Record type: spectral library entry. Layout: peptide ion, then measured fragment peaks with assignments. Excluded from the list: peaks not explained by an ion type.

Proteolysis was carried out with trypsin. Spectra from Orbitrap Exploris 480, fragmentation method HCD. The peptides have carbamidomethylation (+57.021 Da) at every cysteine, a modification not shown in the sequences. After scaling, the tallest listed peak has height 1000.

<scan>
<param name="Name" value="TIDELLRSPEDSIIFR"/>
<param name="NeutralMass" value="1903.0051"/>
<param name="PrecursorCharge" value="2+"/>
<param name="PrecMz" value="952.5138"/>
<mzs>102.055 120.081 175.118 215.138 305.160 635.387 750.405 787.928 845.439 928.497 943.490 976.499 1063.537 1202.596 1269.627 1315.684 1469.740 1582.824 1729.875</mzs>
<intensities>208 355 416 118 106 959 156 1000 103 130 476 222 278 139 940 111 113 99 136</intensities>
<label>"E immonium" "F immonium" "y1" "b2" "y2-17" "y5" "y6" "y13^2" "y14^2" "b8" "precursor-18^2" "y8" "y9" "y10-17" "b11" "y11-17" "b13" "b14" "b15"</label>
</scan>
Confidence in the match: 99%

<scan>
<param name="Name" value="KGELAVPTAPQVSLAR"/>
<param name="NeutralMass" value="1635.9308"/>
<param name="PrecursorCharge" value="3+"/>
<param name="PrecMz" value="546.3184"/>
<mzs>101.071 102.055 143.118 169.097 171.113 173.129 175.119 186.124 187.108 201.124 226.119 377.217 385.730 425.248 446.273 499.288 520.298 598.357 656.373 673.401 770.454 778.443 796.460 841.494 849.491 867.496</mzs>
<intensities>75 167 76 62 76 113 166 230 64 97 340 129 1000 63 277 123 79 525 80 283 682 236 145 80 94 444</intensities>
<label>"Q immonium" "E immonium" "internal AV-28" "b2-17" "internal AV" "internal SL-28" "y1" "b2" "internal VS" "internal SL" "internal PQ" "y7-17^2" "y7^2" "b9-18^2" "y4" "b5" "y10^2" "b6" "y6-17" "y6" "y7" "b8-18" "b8" "y8" "b9-18" "b9"</label>
</scan>
Confidence in the match: 99%